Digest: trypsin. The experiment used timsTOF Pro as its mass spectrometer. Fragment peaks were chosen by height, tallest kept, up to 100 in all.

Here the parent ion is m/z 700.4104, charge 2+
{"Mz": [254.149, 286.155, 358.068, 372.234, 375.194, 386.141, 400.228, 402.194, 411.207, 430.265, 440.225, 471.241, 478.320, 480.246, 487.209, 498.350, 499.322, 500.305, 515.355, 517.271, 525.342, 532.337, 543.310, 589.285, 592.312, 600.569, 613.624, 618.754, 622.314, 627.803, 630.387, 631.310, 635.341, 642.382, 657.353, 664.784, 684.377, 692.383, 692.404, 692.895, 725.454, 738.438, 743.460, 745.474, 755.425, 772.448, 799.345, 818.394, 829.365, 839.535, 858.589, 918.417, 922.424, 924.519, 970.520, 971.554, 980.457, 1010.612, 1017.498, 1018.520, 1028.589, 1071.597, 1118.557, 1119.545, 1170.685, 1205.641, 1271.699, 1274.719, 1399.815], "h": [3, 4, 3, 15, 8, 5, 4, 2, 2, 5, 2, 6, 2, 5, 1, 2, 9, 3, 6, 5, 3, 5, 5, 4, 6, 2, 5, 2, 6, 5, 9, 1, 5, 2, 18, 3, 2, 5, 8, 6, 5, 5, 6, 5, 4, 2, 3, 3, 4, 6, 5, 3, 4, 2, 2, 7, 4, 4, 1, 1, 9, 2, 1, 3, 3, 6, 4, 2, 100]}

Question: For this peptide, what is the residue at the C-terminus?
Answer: The residue is lysine (K).

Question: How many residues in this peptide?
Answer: Peptide length = 14 residues.

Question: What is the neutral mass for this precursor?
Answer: 1398.806 Da. Working: subtract the proton mass 1.00728 from the m/z, then multiply by 2.

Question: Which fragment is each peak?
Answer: 657.353 (y7), 1071.597 (y11), 1170.685 (y12 +V), 1271.699 (y13 +T), 430.265 (b4), 630.387 (b6 +LS), 743.460 (b7 +I), 372.234 (b7^2+), 1028.589 (b10 +IGD), 525.342 (b5-H2O), 725.454 (b7-H2O), 1399.815 (p)

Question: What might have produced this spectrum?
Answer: KTVTLSIIGDPGAK
Assignment confidence: very high, 98%